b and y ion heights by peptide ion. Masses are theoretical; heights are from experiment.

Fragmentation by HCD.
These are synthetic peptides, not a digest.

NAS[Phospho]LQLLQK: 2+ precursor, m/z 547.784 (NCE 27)
147.113/430 y1
186.087/720 b2
275.171/400 y2
315.203/40 y5 2+
353.086/160 b3
371.745/20 y6 2+
388.255/570 y3
501.340/630 y4
594.228/140 b5
629.398/730 y5
707.312/80 b6
742.482/780 y6
909.481/1000 y7
980.518/50 y8

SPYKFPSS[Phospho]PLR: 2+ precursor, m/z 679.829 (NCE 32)
175.119/320 y1
185.092/510 b2
288.203/20 y2
348.155/420 b3
368.673/30 y6 2+
385.256/820 y3
442.207/30 y7 2+
476.250/440 b4
506.255/160 y8 2+
552.254/50 y4
587.786/100 y9 2+
623.319/900 b5
636.313/120 y10 2+
720.372/40 b6
736.339/1000 y6
883.407/610 y7
1011.502/240 y8
1174.566/130 y9
1184.539/40 b10

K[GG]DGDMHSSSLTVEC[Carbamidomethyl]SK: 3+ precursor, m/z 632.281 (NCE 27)
147.113/140 y1
234.145/120 y2
358.172/150 b2
362.171/60 y6 2+
394.175/230 y3
399.664/320 b6 2+
443.180/270 b7 2+
486.696/120 b8 2+
523.218/250 y4
530.221/480 b4
586.754/190 b10 2+
617.790/180 y11 2+
622.286/420 y5
637.278/140 b11 2+
661.261/190 b5
683.310/500 y12 2+
686.812/70 b12 2+
723.334/1000 y6
740.824/70 y13 2+
751.333/110 b13 2+
769.335/790 y14 2+
798.320/90 b6
826.848/430 y15 2+
836.418/240 y7
923.450/380 y8
1010.482/520 y9
1097.514/580 y10

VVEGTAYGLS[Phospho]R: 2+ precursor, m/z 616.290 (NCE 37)
175.119/650 y1
199.144/1000 b2
328.187/70 b3
512.223/110 y4
675.286/80 y5
904.392/80 y8
1033.435/60 y9

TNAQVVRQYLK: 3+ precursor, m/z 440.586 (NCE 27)
147.113/140 y1
216.098/180 b2
260.197/50 y2
287.135/70 b3
354.214/50 y5 2+
403.748/100 y6 2+
453.282/310 y7 2+
517.311/230 y8 2+
551.319/10 y4
552.830/1000 y9 2+
609.851/570 y10 2+
707.420/30 y5
806.488/60 y6
905.557/70 y7

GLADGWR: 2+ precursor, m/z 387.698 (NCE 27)
171.113/290 b2
175.119/50 y1
242.150/30 b3
361.198/10 y2
418.220/450 y3
533.247/300 y4
604.284/1000 y5

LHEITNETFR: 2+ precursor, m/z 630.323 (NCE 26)
175.119/30 y1
251.150/890 b2
322.187/20 y2
380.193/400 b3
423.235/40 y3
493.277/90 b4
552.278/20 y4
573.781/940 y9 2+
594.325/20 b5
666.321/70 y5
767.368/290 y6
837.410/10 b7
880.452/370 y7
1009.495/1000 y8
1146.554/10 y9